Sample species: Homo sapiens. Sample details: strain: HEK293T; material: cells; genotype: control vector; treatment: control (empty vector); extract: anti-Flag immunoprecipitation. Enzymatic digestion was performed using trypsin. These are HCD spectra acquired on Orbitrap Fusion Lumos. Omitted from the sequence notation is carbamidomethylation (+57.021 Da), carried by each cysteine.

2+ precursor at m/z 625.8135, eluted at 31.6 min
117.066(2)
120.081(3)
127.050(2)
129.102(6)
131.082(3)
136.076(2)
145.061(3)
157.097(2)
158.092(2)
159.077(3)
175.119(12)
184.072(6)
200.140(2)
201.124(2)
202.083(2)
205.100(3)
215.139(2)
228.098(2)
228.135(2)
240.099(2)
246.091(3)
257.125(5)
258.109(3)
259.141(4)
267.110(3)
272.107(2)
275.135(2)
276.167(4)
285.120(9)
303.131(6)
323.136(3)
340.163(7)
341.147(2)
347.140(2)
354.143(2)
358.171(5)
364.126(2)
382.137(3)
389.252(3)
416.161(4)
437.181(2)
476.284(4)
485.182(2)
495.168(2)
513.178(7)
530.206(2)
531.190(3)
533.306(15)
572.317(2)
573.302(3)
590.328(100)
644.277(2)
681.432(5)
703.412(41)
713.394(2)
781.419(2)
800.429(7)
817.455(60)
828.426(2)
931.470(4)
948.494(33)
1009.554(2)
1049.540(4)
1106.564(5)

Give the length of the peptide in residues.
Residues: 13.

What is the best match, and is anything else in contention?
GSGTMNLGGSLTR [confident, 99%]

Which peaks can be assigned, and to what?
- y1, 175.119
- y2, 276.167
- y3, 389.252
- y4, 476.284
- y5, 533.306
- y6, 590.328
- y7, 703.412
- y8, 817.455
- y9, 948.494
- y10, 1049.540
- y11, 1106.564
- b2, 145.061
- b3, 202.083
- b4, 303.131
- y1-17, 158.092
- y2-17, 259.141
- y6-18, 572.317
- y6-17, 573.302
- y8-17, 800.429
- y9-17, 931.470
- b2-18, 127.050
- b3-18, 184.072
- b4-18, 285.120
- b5-18, 416.161
- b6-18, 530.206
- b6-17, 531.190
- b7-17, 644.277
- a2, 117.066
- a4, 275.135
- internal GT-28, 131.082
- internal GT, 159.077
- internal NL-28, 200.140
- internal SL, 201.124
- internal LT, 215.139
- internal NL, 228.135
- internal MN, 246.091
- internal TMN, 347.140

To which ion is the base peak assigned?
m/z 590.328 is y6: the last 6 residues (GGSLTR), charge 1+.

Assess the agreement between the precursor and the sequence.
Calculated m/z 625.8115 implies an error of +3.2 ppm.

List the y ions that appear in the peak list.
y1, y2, y3, y4, y5, y6, y7, y8, y9, y10 and y11.

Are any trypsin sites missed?
Zero.